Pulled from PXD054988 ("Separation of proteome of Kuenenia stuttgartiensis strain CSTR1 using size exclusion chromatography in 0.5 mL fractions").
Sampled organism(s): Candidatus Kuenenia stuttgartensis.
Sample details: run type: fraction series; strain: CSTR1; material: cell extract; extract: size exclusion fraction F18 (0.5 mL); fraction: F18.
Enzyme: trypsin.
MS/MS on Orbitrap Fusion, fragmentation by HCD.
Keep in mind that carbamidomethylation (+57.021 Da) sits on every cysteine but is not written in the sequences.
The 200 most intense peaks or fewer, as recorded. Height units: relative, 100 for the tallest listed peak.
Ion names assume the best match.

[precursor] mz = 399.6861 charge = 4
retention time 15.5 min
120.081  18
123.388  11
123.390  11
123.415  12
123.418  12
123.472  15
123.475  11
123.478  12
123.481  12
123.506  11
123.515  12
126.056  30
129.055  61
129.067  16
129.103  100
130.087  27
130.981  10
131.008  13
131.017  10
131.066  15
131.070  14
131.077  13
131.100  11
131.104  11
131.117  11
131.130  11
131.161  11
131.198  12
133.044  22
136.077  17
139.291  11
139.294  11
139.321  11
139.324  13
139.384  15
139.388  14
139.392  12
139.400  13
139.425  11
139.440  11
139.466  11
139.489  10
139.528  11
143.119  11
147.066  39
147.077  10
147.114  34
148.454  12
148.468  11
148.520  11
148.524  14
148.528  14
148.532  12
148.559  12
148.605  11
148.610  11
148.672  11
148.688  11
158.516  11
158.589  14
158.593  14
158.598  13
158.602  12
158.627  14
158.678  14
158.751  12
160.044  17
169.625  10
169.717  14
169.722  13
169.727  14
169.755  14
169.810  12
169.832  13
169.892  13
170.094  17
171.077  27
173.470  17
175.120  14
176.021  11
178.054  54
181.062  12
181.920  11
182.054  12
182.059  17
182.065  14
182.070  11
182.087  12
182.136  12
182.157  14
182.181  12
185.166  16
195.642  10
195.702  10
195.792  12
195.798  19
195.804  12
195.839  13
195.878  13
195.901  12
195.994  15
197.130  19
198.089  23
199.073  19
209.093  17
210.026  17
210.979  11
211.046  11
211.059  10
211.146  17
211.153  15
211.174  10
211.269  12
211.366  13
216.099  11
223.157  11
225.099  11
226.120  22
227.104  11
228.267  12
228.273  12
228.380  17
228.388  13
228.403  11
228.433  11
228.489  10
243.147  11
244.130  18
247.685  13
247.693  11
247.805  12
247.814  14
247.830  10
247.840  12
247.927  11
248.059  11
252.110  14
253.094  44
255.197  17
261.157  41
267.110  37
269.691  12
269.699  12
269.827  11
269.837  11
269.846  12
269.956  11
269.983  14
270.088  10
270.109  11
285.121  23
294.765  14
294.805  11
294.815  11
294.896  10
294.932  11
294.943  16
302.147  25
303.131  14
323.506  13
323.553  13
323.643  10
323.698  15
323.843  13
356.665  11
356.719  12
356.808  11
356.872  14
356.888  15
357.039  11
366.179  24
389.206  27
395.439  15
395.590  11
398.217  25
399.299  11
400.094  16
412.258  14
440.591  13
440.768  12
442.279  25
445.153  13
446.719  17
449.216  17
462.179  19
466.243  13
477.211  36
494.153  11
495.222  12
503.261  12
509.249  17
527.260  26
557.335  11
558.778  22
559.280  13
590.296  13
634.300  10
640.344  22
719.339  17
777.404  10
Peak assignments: 147.114: y(1); 261.157: y(2); 527.260: y(4); 640.344: y(5); 777.404: y(6); 389.206: y(6)++; 446.719: y(7)++; 503.261: y(8)++; 216.099: b(2); 303.131: b(3); 129.103: y(1)-H2O; 130.087: y(1)-NH3; 243.147: y(2)-H2O; 244.130: y(2)-NH3; 509.249: y(4)-H2O; 558.778: y(9)-NH3++; 198.089: b(2)-H2O; 199.073: b(2)-NH3; 285.121: b(3)-H2O; 445.153: b(4)-H2O; 133.044: imm C(cam); 559.280: y(9)-NH3++ isotope
Match: QSSCQLDHIEHNK
Confidence: 0.99
Other candidates: none close
PTMs: only the fixed ones | Chemical formula: C64H102N22O24S | Matched intensity: 17% | Bond coverage: 9 of 12 | Precursor neutral mass: 1594.715 Da